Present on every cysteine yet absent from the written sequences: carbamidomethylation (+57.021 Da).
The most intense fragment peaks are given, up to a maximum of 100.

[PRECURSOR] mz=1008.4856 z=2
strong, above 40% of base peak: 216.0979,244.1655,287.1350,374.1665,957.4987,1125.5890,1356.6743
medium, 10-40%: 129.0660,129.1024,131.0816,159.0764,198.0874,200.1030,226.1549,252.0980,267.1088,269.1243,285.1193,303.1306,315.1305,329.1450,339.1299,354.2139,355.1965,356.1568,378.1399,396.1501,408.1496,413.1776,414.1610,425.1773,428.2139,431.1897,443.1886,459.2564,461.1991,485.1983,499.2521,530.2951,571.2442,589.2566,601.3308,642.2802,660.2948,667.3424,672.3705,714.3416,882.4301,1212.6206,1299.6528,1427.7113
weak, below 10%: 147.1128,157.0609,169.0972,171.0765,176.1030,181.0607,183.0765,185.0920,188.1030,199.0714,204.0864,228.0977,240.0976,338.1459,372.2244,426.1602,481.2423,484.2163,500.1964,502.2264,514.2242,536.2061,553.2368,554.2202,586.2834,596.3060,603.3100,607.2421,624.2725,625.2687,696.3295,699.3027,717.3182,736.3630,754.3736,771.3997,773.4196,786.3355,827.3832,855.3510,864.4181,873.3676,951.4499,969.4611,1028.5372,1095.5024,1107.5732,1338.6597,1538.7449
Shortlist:
- SAQSSQAGSSPAPSTAAASQPK 99%
Chemical formula: C81H134N26O34; Calculated mass: 2014.9556 Da; Precursor error: +0.5 ppm; Share of listed intensity explained: 75%; Cleavages seen: 19 of 21; From protein: Calcyclin-binding protein (LOC118271747, A0A2H1X061); Residues: 49-70; Protein's organism: Spodoptera frugiperda; Measured neutral mass: 2014.957 Da; Residues the ladder does not order: S1-A2, P13-S14
Annotation: int(AG) (129.07), y1-H2O (129.10), a2 (131.08), y1 (147.11), b2 (159.08), int(PA) (169.10), int(SP) (185.09), int(QS-CO) (188.10), int(QS-H2O) (198.09), int(AQ) (200.10), int(QS) (216.10), y2-H2O (226.15), y2 (244.17), b3-H2O (269.12), int(QSS-H2O) (285.12), b3 (287.14), int(QSS) (303.13), int(GSSP) (329.15), y3-H2O (354.21), y3-NH3 (355.20), b4-H2O (356.16), y3 (372.22), b4 (374.17), int(PSTAA) (428.21), int(QSSQ) (431.19), b5-H2O (443.19), y4 (459.26), b5 (461.20), int(PSTAAA) (499.25), y5 (530.30), b6-H2O (571.24), b6 (589.26), y6 (601.33), b7-H2O (642.28), b7 (660.29), y7 (672.37), b8-H2O (699.30), b8 (717.32), y8 (773.42), b9-H2O (786.34), b10-H2O (873.37), y10 (957.50), y11 (1028.54), y12-H2O (1107.57), y12 (1125.59), y13 (1212.62), y14 (1299.65), y15-H2O (1338.66), y15 (1356.67), y16 (1427.71), y17-NH3 (1538.74)

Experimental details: Organisms in this study: Spodoptera frugiperda and Trichoplusia ni. Conditions of this sample: strain: Sf21; material: cells; extract: tryptic peptides, high pH reversed-phase prefractionated; method: MaxQuant Andromeda peak list, HCD FTMS. enzyme=trypsin. Peaks come from MaxQuant's processed lists, in which most multiply charged fragments are given as 1+.